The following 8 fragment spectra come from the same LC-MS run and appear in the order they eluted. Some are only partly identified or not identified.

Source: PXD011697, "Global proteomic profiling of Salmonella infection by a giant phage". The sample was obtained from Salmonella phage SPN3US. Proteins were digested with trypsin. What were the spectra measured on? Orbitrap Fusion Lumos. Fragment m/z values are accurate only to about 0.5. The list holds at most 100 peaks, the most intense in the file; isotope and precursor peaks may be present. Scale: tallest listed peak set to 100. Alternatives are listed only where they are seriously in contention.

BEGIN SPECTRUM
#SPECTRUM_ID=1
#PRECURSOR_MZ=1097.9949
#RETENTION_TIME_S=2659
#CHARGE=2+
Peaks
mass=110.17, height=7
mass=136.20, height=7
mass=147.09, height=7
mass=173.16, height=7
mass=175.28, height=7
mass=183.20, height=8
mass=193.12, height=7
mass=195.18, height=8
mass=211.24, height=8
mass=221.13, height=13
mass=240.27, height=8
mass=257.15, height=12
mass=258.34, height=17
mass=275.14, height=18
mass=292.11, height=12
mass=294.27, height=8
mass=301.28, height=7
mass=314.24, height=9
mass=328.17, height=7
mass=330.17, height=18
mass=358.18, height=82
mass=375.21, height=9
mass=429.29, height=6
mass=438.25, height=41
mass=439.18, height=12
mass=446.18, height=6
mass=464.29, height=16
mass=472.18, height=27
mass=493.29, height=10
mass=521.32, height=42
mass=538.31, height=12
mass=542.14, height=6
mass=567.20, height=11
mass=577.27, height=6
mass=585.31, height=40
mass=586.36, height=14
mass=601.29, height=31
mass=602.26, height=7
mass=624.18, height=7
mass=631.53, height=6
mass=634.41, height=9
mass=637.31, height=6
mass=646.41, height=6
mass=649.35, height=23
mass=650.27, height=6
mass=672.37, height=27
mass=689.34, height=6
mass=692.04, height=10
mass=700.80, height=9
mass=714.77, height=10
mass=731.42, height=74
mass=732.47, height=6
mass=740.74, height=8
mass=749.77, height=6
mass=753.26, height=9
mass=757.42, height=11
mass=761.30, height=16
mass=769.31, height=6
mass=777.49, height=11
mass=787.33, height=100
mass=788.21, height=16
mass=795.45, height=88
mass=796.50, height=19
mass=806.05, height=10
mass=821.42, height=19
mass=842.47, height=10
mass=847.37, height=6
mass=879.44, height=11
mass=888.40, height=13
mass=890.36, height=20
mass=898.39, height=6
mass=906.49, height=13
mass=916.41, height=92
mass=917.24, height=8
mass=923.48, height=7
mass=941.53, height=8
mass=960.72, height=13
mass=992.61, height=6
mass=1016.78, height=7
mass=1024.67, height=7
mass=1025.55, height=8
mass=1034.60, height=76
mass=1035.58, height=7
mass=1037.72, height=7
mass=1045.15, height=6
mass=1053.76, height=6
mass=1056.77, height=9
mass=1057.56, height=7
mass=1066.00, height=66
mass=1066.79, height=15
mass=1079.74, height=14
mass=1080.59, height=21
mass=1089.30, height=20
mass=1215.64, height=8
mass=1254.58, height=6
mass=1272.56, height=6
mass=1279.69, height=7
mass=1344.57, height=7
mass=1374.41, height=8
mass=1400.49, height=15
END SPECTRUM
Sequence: [Delta:H(2)C(2)]-HGHNEADEPSATQPLM[Oxidation]YQK
How sure: 65%
Ion assignments:
787.33  b(7)
916.41  b(8)
795.45  y(6)
358.18  b(3)
438.25  y(3)
585.31  y(4)
601.29  b(5)
672.37  b(6)
472.18  b(4)
1089.30  prec-H2O++
796.50  y(6) iso1
330.17  a(3)
275.14  y(2)
788.21  b(7) iso1
1400.49  b(13)
586.36  y(4) iso1
888.40  a(8)
221.13  b(2)
906.49  y(7)-NH3
257.15  y(2)-H2O
439.18  y(3) iso1
879.44  b(16)++
567.20  y(4)-H2O
777.49  y(6)-H2O
806.05  b(15)++
700.80  b(13)++
917.24  b(8) iso1
1024.67  y(8)
110.17  Imm-H
147.09  y(1)
193.12  a(2)
1279.69  y(11)
602.26  b(5) iso1
923.48  y(7)
1254.58  b(12)-H2O
1272.56  b(12)
769.31  b(7)-H2O
898.39  b(8)-H2O

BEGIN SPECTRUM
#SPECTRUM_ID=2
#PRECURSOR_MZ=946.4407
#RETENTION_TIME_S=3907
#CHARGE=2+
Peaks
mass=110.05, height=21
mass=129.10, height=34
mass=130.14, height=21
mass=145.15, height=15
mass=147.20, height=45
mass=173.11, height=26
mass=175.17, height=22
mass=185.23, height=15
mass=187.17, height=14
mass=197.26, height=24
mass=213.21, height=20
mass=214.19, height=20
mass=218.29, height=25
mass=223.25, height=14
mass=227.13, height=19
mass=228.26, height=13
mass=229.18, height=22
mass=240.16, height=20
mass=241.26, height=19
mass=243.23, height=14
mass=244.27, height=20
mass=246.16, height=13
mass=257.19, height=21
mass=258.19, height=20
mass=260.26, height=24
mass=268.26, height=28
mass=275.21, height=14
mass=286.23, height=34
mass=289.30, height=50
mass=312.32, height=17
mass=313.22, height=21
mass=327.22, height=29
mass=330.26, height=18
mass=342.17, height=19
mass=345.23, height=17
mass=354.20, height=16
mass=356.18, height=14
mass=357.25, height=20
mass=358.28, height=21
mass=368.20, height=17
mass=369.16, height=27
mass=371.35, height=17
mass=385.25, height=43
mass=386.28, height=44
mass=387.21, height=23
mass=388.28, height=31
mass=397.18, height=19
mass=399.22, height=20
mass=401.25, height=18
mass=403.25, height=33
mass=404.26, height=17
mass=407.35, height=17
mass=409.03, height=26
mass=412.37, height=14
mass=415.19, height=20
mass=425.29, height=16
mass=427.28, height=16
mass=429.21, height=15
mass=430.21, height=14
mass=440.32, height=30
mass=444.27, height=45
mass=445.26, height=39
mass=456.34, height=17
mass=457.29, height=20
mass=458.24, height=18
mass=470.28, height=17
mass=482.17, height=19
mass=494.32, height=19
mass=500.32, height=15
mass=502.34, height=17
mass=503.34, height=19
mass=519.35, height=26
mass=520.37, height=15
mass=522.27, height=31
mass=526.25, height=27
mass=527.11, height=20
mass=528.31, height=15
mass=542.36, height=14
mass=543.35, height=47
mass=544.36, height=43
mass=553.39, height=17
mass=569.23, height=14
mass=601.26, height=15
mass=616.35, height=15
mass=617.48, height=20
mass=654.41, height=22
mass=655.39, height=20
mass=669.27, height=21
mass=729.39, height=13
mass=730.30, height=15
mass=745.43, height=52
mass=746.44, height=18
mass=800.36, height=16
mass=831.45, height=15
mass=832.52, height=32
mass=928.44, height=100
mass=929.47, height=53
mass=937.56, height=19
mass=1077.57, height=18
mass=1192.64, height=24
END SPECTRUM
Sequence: ATIDGLEN[Deamidated]MNSPEMVAAK
How sure: 90%
Competing matches: ATIDGLENMN[Deamidated]SPEMVAAK [10%]
Too few site-determining ions to place the modification firmly.
Chemical formula: C78H130N20O30S2 | Calculated mass: 1890.8703 Da | Backbone bonds with an ion: 13 of 17
Ion assignments under the best match:
928.44  b(9)-H2O
929.47  b(9)-H2O iso1
745.43  y(7)
289.30  y(3)
543.35  a(6)
147.20  y(1)
286.23  b(3)
129.10  y(1)-H2O
832.52  y(8)
388.28  y(4)
440.32  b(5)-H2O
268.26  b(3)-H2O
173.11  b(2)
519.35  y(5)
218.29  y(2)
1192.64  y(11)
937.56  prec-H2O++
401.25  b(4)
1077.57  y(10)
746.44  y(7) iso1
458.24  b(5)
502.34  y(5)-NH3
553.39  b(6)-H2O
145.15  a(2)

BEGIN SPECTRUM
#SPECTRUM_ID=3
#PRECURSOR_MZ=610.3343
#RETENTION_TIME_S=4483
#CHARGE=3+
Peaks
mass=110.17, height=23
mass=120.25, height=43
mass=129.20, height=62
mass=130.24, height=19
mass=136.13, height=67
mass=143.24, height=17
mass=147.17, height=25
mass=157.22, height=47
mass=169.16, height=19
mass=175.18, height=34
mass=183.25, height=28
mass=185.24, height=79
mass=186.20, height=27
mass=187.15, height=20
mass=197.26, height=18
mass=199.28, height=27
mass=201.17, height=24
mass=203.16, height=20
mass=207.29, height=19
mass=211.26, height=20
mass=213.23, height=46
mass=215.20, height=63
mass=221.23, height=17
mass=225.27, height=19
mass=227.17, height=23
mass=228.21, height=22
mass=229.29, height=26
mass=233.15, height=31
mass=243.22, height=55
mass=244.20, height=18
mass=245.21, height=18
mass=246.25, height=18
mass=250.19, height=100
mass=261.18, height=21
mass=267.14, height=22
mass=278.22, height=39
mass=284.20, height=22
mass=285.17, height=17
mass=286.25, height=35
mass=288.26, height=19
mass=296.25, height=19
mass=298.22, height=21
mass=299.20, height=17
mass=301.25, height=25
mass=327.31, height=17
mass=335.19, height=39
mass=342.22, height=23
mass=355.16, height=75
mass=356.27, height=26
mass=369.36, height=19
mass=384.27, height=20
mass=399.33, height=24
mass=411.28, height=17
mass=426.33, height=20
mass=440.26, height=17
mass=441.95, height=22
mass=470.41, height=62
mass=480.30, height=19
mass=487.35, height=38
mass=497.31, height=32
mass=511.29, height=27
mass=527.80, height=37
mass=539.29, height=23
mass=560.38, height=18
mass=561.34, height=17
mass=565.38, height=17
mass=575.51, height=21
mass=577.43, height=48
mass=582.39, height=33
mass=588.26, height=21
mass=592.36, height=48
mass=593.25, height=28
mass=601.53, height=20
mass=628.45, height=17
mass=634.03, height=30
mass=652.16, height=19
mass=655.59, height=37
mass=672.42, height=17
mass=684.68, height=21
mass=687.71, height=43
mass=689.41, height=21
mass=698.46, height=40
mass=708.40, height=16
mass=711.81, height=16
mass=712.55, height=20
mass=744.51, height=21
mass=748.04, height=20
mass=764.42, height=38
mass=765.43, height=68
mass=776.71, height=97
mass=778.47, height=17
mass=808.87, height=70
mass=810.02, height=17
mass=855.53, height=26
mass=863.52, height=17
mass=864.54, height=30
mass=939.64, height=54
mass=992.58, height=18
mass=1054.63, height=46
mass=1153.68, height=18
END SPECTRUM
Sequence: NYGVEIVDGPLK[Carbamidomethyl]GLAAR
How sure: 75%
Ion assignments:
250.19  a(2)
776.71  y(15)++
136.13  Imm-Y
470.41  y(9)++
939.64  y(9)
577.43  y(11)++
1054.63  y(10)
698.46  y(13)++
335.19  b(3)
278.22  b(2)
487.35  y(5)
527.80  y(10)++
175.18  y(1)
634.03  y(12)++
441.95  y(8)++
261.18  b(2)-NH3
748.04  y(14)++ or b(14)-H2O++
1153.68  y(11)
246.25  y(2)
672.42  y(6)

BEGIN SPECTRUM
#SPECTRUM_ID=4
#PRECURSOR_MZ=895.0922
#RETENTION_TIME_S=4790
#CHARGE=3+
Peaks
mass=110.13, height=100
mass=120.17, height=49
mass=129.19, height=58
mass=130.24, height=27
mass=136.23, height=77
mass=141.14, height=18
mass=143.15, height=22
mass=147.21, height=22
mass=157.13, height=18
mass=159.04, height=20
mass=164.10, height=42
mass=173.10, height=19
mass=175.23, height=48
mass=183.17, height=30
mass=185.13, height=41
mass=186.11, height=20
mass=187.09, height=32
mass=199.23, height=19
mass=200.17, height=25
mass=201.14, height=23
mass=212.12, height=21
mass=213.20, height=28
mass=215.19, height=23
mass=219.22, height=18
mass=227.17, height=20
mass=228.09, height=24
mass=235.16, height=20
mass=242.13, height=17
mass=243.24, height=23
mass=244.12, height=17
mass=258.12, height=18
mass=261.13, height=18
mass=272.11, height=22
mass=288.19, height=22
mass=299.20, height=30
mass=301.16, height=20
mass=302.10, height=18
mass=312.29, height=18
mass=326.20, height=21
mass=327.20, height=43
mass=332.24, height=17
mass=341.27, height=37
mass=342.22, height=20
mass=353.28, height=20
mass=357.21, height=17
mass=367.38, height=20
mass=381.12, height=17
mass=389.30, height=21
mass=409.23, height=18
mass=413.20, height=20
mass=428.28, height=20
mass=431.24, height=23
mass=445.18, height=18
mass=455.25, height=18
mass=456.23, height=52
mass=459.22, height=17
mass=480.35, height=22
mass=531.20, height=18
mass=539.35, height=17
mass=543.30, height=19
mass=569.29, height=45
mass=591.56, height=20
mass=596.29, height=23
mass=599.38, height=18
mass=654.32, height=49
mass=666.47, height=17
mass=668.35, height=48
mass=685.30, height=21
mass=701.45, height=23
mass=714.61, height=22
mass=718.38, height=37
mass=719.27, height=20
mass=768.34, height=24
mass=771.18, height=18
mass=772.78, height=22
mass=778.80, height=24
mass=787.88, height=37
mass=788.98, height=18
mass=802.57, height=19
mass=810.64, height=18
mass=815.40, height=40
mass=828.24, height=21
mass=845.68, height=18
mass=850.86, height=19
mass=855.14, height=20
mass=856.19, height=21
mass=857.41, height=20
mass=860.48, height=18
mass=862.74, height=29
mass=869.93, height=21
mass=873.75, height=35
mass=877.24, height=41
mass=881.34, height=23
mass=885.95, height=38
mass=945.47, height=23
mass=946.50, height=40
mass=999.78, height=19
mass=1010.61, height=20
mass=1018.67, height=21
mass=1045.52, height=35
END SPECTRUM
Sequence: [Delta:H(2)C(2)]-HYEIVFMVHPDQSEQVPGM[Oxidation]IER
How sure: 90%
Calculated mass: 2682.2570 Da | Backbone bonds with an ion: 11 of 21
Ion assignments:
110.13  Imm-H
136.23  Imm-Y
456.23  b(3)
120.17  Imm-F
668.35  b(5)
175.23  y(1)
569.29  b(4)
327.20  b(2)
164.10  b(1)
815.40  b(6)
946.50  b(7)
718.38  y(6)
1045.52  b(8)
299.20  a(2)
945.47  y(8)
719.27  y(6) iso1
157.13  y(1)-H2O

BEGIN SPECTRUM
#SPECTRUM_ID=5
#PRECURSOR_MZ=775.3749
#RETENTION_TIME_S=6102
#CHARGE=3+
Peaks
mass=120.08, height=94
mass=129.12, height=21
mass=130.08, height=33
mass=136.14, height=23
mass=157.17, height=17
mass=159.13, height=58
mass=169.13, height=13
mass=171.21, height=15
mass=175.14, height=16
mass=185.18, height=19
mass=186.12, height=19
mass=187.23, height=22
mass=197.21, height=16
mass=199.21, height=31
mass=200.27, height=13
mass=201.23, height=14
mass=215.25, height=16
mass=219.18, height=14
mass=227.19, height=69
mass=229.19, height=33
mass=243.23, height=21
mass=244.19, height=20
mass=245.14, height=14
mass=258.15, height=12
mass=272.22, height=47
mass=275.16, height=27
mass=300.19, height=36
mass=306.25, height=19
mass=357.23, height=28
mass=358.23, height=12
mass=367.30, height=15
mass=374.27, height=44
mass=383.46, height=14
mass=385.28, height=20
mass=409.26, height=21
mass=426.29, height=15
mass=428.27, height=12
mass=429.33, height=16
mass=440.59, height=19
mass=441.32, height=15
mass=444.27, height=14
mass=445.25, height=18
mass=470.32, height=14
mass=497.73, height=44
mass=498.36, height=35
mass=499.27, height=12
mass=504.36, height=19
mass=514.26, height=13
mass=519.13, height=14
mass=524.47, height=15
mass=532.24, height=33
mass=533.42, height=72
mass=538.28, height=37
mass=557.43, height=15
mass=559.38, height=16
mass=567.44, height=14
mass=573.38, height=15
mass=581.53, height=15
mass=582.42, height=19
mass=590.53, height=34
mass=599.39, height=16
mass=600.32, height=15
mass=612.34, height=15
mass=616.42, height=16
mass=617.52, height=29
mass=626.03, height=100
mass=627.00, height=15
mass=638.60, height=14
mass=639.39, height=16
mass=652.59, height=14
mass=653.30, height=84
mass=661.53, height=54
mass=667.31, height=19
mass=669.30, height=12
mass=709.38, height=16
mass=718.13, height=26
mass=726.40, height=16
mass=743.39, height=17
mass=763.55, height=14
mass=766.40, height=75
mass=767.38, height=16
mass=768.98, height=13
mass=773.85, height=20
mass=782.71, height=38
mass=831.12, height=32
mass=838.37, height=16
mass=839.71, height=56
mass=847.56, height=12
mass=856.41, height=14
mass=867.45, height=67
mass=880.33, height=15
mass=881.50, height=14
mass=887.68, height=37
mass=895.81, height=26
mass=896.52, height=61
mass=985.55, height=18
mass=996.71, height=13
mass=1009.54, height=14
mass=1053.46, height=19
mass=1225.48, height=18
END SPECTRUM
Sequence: LDALENSLELGDWTLDEYAR as its M+1 isotope
How sure: 99%
Chemical formula: C102H155N25O37 | Calculated mass: 2322.1016 Da | Backbone bonds with an ion: 13 of 19
Ion assignments:
653.30  y(5)
766.40  y(6)
867.45  y(7)
159.13  Imm-W
272.22  a(3)
538.28  y(4)
300.19  b(3)
229.19  b(2)
136.14  Imm-Y
409.26  y(3)
385.28  a(4)
1053.46  y(8)
985.55  b(9)
1225.48  y(10)
743.39  b(7)
157.17  y(1)-H2O
767.38  y(6) iso1
175.14  y(1)
726.40  b(7)-NH3
856.41  b(8)
201.23  a(2)

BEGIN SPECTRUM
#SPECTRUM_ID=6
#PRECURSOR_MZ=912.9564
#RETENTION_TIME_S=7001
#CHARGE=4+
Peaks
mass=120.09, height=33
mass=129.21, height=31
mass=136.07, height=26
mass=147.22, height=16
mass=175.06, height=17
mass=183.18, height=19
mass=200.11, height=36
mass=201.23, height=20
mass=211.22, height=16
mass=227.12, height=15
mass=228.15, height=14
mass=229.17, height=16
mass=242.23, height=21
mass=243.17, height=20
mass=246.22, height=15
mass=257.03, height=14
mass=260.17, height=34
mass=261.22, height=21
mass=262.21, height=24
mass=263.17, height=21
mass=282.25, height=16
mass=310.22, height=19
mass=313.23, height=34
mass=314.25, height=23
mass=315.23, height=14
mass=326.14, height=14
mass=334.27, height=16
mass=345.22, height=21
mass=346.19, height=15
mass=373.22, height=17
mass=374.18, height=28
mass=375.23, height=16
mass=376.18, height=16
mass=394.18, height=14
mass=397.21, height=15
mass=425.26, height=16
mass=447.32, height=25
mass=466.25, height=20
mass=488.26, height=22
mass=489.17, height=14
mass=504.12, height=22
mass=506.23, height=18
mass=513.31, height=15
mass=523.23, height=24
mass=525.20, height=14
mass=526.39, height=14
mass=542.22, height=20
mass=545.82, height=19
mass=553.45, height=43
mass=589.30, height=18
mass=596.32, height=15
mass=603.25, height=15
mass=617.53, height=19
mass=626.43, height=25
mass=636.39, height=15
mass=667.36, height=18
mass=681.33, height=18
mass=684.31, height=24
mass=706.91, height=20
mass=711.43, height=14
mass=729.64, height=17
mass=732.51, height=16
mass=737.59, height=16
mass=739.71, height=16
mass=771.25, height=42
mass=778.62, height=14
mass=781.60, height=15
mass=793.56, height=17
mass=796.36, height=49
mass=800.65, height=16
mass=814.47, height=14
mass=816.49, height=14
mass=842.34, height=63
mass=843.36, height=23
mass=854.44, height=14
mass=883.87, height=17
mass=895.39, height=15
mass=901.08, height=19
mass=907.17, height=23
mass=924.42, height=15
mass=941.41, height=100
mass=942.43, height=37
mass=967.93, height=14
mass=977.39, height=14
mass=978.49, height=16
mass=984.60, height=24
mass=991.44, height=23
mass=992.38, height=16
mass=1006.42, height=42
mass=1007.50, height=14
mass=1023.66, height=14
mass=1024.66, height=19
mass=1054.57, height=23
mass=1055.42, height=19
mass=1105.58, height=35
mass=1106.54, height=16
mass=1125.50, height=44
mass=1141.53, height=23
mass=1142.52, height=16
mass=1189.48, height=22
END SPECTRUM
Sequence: DNRPVTLPIVFADM[Oxidation]PDLAQQQAASIVASW[Dioxidation]FGSR
How sure: 90%
Chemical formula: C161H250N44O51S | Calculated mass: 3647.8042 Da | Backbone bonds with an ion: 16 of 32
Ion assignments:
941.41  y(8)
842.34  y(7)
796.36  b(7)
553.45  b(10)++
771.25  y(6)
1006.42  b(9)
942.43  y(8) iso1
1105.58  b(10)
120.09  Imm-F
447.32  b(8)++
684.31  y(5)
262.21  y(2)
843.36  y(7) iso1
1054.57  y(9)
1141.53  y(10)
991.44  b(18)++
242.23  b(4)++
466.25  y(4)
1055.42  y(9) iso1
793.56  b(14)++
175.06  y(1)
1106.54  b(10) iso1
1142.52  y(10) iso1
924.42  y(8)-NH3
1007.50  b(9) iso1

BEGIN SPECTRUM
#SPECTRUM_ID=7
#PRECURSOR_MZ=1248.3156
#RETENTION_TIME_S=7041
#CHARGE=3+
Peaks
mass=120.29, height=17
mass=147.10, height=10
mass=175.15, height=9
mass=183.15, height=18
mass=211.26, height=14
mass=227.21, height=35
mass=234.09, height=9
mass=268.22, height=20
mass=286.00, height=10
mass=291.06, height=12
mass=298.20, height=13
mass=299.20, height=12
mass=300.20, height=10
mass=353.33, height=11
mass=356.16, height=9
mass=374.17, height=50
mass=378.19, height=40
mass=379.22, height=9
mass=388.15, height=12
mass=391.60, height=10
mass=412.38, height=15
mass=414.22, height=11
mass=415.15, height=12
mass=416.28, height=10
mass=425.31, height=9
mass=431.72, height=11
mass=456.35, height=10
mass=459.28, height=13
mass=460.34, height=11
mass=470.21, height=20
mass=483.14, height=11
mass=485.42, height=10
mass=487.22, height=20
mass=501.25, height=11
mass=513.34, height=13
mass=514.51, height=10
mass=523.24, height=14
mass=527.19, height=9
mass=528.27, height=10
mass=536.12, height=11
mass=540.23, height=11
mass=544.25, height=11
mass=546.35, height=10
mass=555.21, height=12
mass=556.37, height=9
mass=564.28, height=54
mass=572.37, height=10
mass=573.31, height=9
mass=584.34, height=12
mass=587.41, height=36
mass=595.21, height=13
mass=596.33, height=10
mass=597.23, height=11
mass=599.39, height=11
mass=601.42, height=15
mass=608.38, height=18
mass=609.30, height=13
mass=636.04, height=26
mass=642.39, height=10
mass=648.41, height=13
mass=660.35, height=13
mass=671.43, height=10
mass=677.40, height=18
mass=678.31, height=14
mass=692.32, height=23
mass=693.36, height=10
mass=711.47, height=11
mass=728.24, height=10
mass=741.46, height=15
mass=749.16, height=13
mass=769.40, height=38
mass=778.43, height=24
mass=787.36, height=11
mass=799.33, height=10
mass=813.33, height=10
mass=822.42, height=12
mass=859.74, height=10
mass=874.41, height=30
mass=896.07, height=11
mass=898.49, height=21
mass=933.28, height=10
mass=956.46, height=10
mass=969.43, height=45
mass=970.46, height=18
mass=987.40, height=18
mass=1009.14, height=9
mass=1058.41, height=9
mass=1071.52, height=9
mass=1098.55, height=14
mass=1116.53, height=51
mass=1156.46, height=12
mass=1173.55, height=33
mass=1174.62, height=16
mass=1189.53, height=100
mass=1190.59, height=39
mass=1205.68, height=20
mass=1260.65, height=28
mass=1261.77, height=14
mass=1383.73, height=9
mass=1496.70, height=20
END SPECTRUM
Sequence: [Delta:H(2)C(2)]-KASQNTIEAFGPLLPEFLGGSADLAPSNLTLWSGSK
How sure: 60%
Ion assignments:
1189.53  y(11)
564.28  y(5)
1116.53  b(10)
969.43  b(9)
378.19  y(4)
1190.59  y(11) iso1
769.40  b(7)
587.41  b(11)++
1173.55  b(11)
874.41  y(8)-NH3
1260.65  y(12)
636.04  b(12)++
778.43  y(7)
692.32  b(13)++
898.49  b(8)
1496.70  b(14)
677.40  y(6)
970.46  b(9) iso1
1174.62  b(11) iso1
1098.55  b(10)-H2O
1261.77  y(12) iso1
660.35  y(6)-NH3
291.06  y(3)
555.21  b(5)
147.10  y(1)
485.42  b(9)++
1383.73  b(13)
234.09  y(2)
379.22  y(4) iso1

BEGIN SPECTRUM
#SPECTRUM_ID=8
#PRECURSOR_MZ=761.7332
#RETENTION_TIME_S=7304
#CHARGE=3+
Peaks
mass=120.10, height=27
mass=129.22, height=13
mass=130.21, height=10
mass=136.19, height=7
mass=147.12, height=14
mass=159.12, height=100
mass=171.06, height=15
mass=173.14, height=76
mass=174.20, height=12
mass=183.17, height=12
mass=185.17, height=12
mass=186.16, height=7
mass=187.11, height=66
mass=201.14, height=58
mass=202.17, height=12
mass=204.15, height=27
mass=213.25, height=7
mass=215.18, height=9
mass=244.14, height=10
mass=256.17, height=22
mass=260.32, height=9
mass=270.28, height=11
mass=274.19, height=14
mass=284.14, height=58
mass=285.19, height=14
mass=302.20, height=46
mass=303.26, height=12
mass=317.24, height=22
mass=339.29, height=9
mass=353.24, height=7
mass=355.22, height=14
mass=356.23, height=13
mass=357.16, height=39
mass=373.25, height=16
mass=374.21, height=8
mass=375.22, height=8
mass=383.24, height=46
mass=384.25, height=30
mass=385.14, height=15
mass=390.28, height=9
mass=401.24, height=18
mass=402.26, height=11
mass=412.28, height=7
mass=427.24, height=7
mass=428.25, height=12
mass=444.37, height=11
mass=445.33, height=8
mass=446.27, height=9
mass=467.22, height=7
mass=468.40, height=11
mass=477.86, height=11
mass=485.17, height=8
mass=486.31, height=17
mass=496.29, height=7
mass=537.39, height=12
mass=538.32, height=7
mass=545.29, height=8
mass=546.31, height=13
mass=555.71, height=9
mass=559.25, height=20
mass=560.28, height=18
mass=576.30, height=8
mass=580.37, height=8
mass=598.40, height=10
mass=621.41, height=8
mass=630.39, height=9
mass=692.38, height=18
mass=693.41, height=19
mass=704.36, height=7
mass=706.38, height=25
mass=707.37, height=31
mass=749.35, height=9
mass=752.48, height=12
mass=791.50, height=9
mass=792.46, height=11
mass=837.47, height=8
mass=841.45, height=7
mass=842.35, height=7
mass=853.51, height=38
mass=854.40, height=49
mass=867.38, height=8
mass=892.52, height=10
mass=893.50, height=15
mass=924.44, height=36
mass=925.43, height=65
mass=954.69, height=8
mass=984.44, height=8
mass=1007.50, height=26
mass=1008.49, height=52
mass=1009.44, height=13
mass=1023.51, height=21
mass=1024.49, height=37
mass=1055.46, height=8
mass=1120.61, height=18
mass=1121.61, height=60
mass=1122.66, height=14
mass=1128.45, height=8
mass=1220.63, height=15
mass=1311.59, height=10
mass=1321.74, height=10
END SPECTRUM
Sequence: SVSTPSAQTLSSLVAFFN[Deamidated]QLGK
How sure: 60%
Competing matches: SVSTPSAQTLSSLVAFFNQ[Deamidated]LGK [35%]
Too few site-determining ions to place the modification firmly.
Ion assignments under the best match:
159.12  a(2)
187.11  b(2)
925.43  y(8)
854.40  y(7)
357.16  b(4)-H2O
853.51  b(17)-H2O++
1024.49  y(9)
707.37  y(6)
120.10  Imm-F
204.15  y(2)
1007.50  y(9)-NH3
706.38  b(15)-H2O++
317.24  y(3)
256.17  b(3)-H2O
559.25  b(6)
1120.61  y(10)-NH3
560.28  y(5)
147.12  y(1)
274.19  b(3)
1311.59  y(12)
630.39  b(7) or b(13)++
375.22  b(4)
621.41  b(13)-H2O++
1128.45  b(12)-H2O
837.47  y(7)-NH3
984.44  b(19)++
427.24  y(4)-H2O
842.35  b(9)-NH3
841.45  b(9)-H2O